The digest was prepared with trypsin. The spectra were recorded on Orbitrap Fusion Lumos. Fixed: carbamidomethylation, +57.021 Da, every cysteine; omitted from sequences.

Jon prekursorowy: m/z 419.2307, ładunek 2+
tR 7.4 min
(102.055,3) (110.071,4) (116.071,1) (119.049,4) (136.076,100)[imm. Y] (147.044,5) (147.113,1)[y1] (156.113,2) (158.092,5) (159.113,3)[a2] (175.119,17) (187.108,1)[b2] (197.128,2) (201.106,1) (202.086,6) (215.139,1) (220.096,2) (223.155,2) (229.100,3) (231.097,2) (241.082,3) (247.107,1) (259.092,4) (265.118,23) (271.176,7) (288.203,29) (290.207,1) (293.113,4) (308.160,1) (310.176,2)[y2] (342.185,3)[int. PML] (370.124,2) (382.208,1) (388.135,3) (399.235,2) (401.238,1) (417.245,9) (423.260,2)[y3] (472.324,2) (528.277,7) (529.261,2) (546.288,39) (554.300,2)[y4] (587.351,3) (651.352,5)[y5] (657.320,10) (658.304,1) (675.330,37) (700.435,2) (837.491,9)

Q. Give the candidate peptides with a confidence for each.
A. VSPMLYK
Estimated confidence: probable, 95%

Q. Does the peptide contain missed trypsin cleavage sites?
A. Missed sites: 0.

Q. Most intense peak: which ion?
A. The ion imm. Y accounts for m/z 136.076: the immonium ion of tyrosine.

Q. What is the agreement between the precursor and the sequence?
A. The calculated value is m/z 419.2306, and the resulting error is +0.3 ppm.